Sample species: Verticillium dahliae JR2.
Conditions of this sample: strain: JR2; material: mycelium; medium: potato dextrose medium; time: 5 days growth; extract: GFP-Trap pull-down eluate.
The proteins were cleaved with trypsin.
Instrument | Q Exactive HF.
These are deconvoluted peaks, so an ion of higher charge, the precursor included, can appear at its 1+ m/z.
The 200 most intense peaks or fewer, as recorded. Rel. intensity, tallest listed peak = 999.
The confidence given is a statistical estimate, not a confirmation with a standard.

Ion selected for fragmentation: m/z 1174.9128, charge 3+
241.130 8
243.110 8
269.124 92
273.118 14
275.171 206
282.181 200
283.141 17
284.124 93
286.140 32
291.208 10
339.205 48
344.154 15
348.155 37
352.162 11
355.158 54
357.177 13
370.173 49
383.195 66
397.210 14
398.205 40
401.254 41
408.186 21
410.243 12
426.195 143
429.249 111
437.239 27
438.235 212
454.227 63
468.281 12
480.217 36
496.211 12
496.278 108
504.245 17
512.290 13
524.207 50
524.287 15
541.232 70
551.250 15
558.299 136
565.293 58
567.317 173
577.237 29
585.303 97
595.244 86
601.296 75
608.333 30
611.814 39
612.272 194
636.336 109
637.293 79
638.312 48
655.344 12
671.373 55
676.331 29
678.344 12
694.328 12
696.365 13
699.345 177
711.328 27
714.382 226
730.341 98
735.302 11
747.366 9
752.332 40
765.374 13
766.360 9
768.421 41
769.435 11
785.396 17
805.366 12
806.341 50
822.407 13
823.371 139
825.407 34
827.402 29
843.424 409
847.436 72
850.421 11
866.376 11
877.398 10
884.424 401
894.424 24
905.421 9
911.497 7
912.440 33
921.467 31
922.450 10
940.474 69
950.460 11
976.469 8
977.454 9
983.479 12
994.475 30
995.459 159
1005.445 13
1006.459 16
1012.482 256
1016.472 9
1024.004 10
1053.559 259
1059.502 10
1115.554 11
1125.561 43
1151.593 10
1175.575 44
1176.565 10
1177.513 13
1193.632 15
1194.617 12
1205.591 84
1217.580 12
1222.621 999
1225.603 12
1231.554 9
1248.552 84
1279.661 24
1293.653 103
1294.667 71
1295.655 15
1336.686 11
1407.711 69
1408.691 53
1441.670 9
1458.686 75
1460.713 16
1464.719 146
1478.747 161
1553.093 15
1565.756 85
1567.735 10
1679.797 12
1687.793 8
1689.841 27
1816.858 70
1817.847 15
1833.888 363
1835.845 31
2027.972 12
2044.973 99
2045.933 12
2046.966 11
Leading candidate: IGDPLAFEPLPEGAAPNPGNTGNAPIQGQNFYGAK, probability 0.99
Formula: C158H236N42O50; Theoretical neutral mass: 3521.7215 Da; Share of listed intensity explained: 71%; Backbone bonds with an ion: 26 of 34; Order taken from the database: I1-D3, P11-E12, P16-N17, P18-G19, G22-N23, G33-K35
Explained peaks: 243.110 -> int. QN, 269.124 -> int. NPG, 273.118 -> int. GNT, 275.171 -> y3, 282.181 -> int. PLA, 283.141 -> int. APN, 284.124 -> int. PEG, 286.140 -> b3, 339.205 -> int. PIQ, 344.154 -> int. TGNA, 348.155 -> int. AFE, 355.158 -> int. PEGA, 370.173 -> int. PGNT, 383.195 -> b4, 397.210 -> int. DPLA, 426.195 -> int. PEGAA, 429.249 -> int. PLAF, 437.239 -> int. EPLP, 438.235 -> y4, 468.281 -> a5, 480.217 -> int. PNPGN, 496.278 -> b5, 541.232 -> int. PGNTGN, 567.317 -> b6, 585.303 -> y5, 611.814 -> y11++, 655.344 -> int. PLAFEP, 696.365 -> b7-H2O, 699.345 -> y6, 714.382 -> b7, 825.407 -> b8-H2O, 827.402 -> y7, 843.424 -> b8, 884.424 -> y8, 940.474 -> b9, 995.459 -> y9-NH3, 1012.482 -> y9, 1053.559 -> b10, 1125.561 -> y10, 1205.591 -> y11-NH3, 1222.621 -> y11, 1279.661 -> b12, 1293.653 -> y12, 1294.667 -> y12 iso1, 1336.686 -> b13, 1407.711 -> b14, 1464.719 -> y14, 1478.747 -> b15, 1565.756 -> y15, 1679.797 -> y16, 1689.841 -> b17, 1816.858 -> y18-NH3, 1817.847 -> y18-NH3 iso1, 1833.888 -> y18, 2027.972 -> y20-NH3, 2044.973 -> y20